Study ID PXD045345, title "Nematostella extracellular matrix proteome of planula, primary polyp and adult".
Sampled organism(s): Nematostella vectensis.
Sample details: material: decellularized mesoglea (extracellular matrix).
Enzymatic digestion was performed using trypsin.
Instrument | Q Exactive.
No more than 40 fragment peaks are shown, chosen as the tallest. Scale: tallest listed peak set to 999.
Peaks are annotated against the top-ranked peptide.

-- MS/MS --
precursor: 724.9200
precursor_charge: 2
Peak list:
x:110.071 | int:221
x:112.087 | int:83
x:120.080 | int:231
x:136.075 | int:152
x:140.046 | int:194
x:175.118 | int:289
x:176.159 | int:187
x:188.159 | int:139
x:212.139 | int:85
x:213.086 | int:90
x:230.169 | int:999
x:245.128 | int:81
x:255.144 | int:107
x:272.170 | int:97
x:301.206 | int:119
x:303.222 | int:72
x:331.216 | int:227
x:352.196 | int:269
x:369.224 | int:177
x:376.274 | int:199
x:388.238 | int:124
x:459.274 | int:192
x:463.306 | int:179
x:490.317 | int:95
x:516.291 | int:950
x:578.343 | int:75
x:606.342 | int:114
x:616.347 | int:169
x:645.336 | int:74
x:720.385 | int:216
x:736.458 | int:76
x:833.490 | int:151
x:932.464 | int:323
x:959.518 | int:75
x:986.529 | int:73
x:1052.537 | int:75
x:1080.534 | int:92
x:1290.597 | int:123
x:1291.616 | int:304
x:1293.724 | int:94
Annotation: 376.274 [y1], 463.306 [y2], 388.238 [b2], 645.336 [b4], 986.529 [b7], 230.169 [whole tag]
Proposed peptide: (+229.16)-SAEQLIDSK(+229.16) [fairly confident, 90%]
Formula: C57[13C]8H111N13[15N]2O21 | Intensity explained: 22% | Cleavages seen: 4 of 8 | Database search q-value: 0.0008 | Protein match: Lipid-binding serum glycoprotein N-terminal domain-containing protein (NEMVEDRAFT_v1g202865, A7RVS9) | Position in protein: 144-152